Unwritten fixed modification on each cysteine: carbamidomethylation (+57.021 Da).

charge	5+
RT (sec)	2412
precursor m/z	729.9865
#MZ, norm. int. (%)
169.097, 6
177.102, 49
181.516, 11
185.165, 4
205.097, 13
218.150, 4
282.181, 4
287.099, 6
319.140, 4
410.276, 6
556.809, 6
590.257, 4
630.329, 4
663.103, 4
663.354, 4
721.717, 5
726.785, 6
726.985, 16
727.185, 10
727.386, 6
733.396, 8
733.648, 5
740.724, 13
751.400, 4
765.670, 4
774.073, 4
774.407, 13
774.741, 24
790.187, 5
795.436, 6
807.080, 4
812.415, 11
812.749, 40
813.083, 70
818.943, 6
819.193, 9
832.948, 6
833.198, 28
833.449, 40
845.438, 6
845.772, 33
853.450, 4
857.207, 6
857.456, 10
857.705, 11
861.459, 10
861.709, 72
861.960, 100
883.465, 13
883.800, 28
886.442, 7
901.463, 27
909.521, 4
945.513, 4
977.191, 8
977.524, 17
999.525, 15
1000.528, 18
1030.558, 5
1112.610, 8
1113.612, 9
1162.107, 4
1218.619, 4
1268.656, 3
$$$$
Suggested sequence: GFNGDVKPAILVDTGSADKFLTEQLKPDSLEAAAK - very likely
Mods: none; Calculated mass: 3644.8938 Da; Mass error: +0.6 ppm; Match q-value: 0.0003; Order not fixed by the main ion series: G1-F2, G4-V6, K7-A9, T14-K26, P27-A33, A34-K35
Explained peaks:
| m/z | ion |
|---|---|
| 218.150 | y2+ |
| 901.463 | y9+ |
| 774.073 | y22+++ |
| 812.415 | y23+++ |
| 845.438 | y24+++ |
| 205.097 | b2+ |
| 319.140 | b3+ |
| 590.257 | b6+ |
| 886.442 | b9+ |
| 999.525 | b10+ |
| 1112.610 | b11+ |
| 556.809 | b11++ |
| 177.102 | a2+ |
| 1000.528 | b10+ isotope |
| 1113.612 | b11+ isotope |

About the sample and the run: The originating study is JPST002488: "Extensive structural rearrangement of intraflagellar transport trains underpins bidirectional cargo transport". Organism of origin: Chlamydomonas reinhardtii. The study determines the structure of retrograde intraflagellar transport trains in Chlamydomonas cilia using cryo-electron tomography and in situ cross-linking mass spectrometry. Cilia from a temperature-sensitive dynein-2 mutant, shifted to the restrictive temperature to enrich retrograde trains, were cross-linked with DSSO during deciliation. Size-exclusion fractions of the digest were analysed by LC-MS in two independent preparations. Sample conditions: strain: CC-4422 (dhc1b-3, mt+); genotype: dhc1b-3 temperature-sensitive dynein-2 heavy chain mutant; material: cilia; treatment: 34 °C for 10 hours, in situ DSSO cross-linking; medium: Tris-acetate-phosphate (TAP); extract: DSSO cross-linked peptides, size exclusion chromatography fraction; fraction: SEC B2. Digestion of the proteins employed trypsin. The measurements were made on Orbitrap Eclipse.